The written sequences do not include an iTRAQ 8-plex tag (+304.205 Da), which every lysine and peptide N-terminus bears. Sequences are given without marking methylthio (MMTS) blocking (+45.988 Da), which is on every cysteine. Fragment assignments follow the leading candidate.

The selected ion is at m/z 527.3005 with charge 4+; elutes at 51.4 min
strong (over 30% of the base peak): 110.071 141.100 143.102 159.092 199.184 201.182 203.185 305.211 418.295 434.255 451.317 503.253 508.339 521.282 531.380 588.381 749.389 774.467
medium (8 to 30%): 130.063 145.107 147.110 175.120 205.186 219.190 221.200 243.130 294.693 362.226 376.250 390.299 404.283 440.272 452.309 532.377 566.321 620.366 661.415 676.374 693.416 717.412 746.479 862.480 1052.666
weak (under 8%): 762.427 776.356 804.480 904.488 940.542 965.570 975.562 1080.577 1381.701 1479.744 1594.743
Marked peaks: imm H (110.071) | imm W (159.092) | y2^2 (294.693) | intact tag (305.211) | b1 (434.255) | y1 (451.317) | b2 (521.282) | y2 (588.381) | b3 (620.366) | b4 (749.389) | y3 (774.467) | b5 (862.480) | b6 (975.562)
Proposed sequence: ESVELLLEDWHK (very high)
Modified residues: only the fixed ones
Precursor error: +5.2 ppm
From protein: Nesprin-2 (SYNE2, Q8WXH0)
Observed mass: 2105.173 Da
Residues the ladder does not order: L7-D9

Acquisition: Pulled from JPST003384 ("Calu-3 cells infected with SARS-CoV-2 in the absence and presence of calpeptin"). Source organism: Homo sapiens. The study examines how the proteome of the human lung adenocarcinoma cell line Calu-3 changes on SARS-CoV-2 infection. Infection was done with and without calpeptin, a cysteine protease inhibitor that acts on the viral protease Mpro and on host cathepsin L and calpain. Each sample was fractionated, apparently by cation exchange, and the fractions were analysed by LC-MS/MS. The sample: strain: Calu-3; material: cells. Protein cleavage by trypsin. The instrument in this experiment was TripleTOF 5600.